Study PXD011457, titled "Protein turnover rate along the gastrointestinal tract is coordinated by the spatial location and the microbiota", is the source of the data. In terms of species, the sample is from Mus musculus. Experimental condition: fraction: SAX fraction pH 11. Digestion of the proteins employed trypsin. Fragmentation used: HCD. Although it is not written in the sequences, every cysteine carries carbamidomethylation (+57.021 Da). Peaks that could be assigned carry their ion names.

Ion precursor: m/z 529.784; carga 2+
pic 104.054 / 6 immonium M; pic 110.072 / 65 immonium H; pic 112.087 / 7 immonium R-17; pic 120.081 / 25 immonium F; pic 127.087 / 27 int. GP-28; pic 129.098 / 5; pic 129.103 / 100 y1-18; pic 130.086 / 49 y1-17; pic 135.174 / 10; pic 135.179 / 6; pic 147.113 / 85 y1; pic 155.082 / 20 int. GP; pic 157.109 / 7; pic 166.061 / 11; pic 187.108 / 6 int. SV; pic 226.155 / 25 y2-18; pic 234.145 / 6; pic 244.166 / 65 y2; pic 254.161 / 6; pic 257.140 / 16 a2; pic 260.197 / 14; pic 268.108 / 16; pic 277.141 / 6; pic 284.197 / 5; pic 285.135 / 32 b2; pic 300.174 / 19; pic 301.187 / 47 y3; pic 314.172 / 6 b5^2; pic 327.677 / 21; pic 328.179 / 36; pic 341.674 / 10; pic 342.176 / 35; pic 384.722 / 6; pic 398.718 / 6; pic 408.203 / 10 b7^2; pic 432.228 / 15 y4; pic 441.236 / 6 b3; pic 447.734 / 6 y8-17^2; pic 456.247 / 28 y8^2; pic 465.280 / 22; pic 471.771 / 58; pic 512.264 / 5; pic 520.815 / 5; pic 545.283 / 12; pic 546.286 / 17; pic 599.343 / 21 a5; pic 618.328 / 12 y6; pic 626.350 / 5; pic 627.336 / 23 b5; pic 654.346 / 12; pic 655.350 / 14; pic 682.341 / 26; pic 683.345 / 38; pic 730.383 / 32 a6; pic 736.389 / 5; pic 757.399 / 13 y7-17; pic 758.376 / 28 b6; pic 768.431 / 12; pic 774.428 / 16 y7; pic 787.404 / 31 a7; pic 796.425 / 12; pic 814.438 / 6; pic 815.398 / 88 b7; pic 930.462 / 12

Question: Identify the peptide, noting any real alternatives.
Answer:
#1 FHRSVMGPK: 99%

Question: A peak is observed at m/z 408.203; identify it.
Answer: The identity of the m/z 408.203 peak is b7^2: the first 7 residues (FHRSVMG), charge 2+.

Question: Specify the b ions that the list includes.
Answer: b2, b3, b5, b6 and b7.